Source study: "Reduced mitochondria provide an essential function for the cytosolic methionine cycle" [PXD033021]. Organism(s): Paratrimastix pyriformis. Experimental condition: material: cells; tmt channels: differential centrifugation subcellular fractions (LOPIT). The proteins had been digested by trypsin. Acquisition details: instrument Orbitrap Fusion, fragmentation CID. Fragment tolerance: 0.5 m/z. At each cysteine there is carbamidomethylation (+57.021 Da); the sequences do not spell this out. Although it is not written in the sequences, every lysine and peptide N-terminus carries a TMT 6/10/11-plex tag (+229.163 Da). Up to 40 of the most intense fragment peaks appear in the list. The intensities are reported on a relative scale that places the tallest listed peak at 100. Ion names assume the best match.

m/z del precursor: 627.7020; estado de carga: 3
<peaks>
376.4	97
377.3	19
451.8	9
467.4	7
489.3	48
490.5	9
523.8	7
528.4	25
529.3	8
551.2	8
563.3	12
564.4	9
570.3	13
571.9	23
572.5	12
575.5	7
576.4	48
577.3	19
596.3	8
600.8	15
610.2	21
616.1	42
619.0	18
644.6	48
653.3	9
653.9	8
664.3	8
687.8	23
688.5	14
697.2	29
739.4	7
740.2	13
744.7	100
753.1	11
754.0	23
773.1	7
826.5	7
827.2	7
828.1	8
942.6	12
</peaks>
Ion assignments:
- 376.4: y1 +K
- 489.3: y2 +I
- 576.4: y3 +S
- 739.4: y4 +Y
- 826.5: y5 +S
- 942.6: b6
- 571.9: b8²⁺ +LS
- 653.3: b9²⁺ +Y
- 575.5: y8-H2O²⁺
- 644.6: b9-H2O²⁺
- 744.7: b11-H2O²⁺
- 377.3: y1 13C
- 490.5: y2 13C
- 577.3: y3 13C
Top candidate: WLQGLDLSYSIK, probability 99%
Theoretical neutral mass: 1880.0813 Da | Share of listed intensity explained: 55% | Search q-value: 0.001 | Neutral mass: 1880.084 Da | Residues whose order the peaks leave open: W1-D6